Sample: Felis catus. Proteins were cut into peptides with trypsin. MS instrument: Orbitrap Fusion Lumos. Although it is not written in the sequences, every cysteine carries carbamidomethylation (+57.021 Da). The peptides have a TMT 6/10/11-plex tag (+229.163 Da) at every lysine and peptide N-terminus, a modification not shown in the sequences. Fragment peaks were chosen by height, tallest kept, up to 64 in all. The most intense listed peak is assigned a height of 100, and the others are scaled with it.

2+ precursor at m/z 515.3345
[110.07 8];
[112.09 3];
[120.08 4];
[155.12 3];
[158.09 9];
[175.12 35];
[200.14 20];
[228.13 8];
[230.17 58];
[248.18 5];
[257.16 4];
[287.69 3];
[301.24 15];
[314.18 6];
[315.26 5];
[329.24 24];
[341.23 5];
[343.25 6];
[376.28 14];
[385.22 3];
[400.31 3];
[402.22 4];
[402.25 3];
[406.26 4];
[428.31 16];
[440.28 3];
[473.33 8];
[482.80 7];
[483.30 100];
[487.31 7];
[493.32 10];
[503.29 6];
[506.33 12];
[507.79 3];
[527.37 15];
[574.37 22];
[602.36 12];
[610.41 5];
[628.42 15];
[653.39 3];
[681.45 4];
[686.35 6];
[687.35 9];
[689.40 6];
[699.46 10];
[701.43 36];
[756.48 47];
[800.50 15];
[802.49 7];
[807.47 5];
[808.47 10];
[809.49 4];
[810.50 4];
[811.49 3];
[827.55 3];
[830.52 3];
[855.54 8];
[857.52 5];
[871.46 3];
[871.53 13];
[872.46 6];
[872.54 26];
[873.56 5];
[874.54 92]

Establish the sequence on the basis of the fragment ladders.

The precursor ion (m/z 515.3345, charge 2+) has a neutral mass of 1028.654 Da.

y-ion series, C-terminus onward, starting at 19.018 (water plus a proton):
y1 175.12: +156.10 = R
y? 402.25: +227.13 = a gap, perhaps A + R, or L/I + N, or Q + V
y? 503.29: +101.04 = T
y? 602.36: +99.07 = V
y? 701.43: +99.07 = V
The whole peptide (MH+) lies 328.23 above the last y ion, matching V with the terminal +229.16

b ions, from the N-terminus, starting at a proton (1.007):
b1 329.24: +328.23 = V with the terminal +229.16
b2 428.31: +99.07 = V
b3 527.37: +99.06 = V
b4 628.42: +101.05 = T
b5 699.46: +71.04 = A
b6 756.48: +57.02 = G
b7 855.54: +99.06 = V
From the last b ion to the whole peptide (MH+, less water): 156.11 = R

The matched peptide is VVVTAGVR, calculated mass 1028.655 Da.

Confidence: near certain, 99%
Fragment annotation:
mz,ion
175.12,y_1
402.25,y_4
503.29,y_5
602.36,y_6
701.43,y_7
329.24,b_1
428.31,b_2
527.37,b_3
628.42,b_4
699.46,b_5
756.48,b_6
855.54,b_7
158.09,y_1-NH3
257.16,y_2-NH3
314.18,y_3-NH3
385.22,y_4-NH3
610.41,b_4-H2O
681.45,b_5-H2O
301.24,a_1
400.31,a_2
827.55,a_7
506.33,precursor-H2O^2+
228.13,int AGV
112.09,imm R-NH3
230.17,whole tag